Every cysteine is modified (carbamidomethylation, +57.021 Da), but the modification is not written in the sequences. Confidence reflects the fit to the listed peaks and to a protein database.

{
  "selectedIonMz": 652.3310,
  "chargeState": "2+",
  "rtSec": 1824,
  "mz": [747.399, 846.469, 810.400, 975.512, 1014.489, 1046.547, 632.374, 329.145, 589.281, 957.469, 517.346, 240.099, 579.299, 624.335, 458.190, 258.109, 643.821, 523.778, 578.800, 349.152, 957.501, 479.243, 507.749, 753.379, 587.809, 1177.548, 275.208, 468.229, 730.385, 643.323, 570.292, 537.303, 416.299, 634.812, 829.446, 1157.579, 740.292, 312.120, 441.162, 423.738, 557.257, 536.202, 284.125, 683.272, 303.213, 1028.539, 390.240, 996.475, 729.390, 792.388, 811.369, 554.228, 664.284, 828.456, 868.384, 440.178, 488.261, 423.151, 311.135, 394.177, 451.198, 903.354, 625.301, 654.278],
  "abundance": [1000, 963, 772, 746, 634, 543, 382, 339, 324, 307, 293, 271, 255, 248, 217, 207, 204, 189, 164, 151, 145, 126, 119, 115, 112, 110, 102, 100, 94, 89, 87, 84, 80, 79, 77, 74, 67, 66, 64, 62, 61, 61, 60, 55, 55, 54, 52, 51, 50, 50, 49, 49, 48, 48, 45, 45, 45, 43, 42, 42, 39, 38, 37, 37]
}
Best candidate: [Acetyl]-SQAEVDDTLKR
Chance of being right: 99%
PTMs: acetylation on the N-terminus
Molecular formula: C53H90N16O22
Monoisotopic mass: 1302.6416 Da
Precursor error: +4.5 ppm
Bond coverage: 9 of 10
Observed mass: 1302.647 Da
Order not shown by the fragments: K10-R11
Peak annotations:
303.213: y2
416.299: y3
517.346: y4
632.374: y5
747.399: y6
846.469: y7
423.738: y7^2
975.512: y8
488.261: y8^2
1046.547: y9
523.778: y9^2
587.809: y10^2
258.109: b2
329.145: b3
458.190: b4
557.257: b5
729.390: y6-18
828.456: y7-18
829.446: y7-17
957.501: y8-18
1028.539: y9-18
1157.579: y10-17
578.800: y10-18^2
579.299: y10-17^2
240.099: b2-18
311.135: b3-18
312.120: b3-17
440.178: b4-18
441.162: b4-17
654.278: b6-18
643.323: parent-18^2
643.821: parent-17^2

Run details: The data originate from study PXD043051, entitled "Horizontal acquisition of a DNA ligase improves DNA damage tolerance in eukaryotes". The specimen is from Adineta vaga. Proteins were subjected to digestion with trypsin. Mass spectrometer used: timsTOF Pro.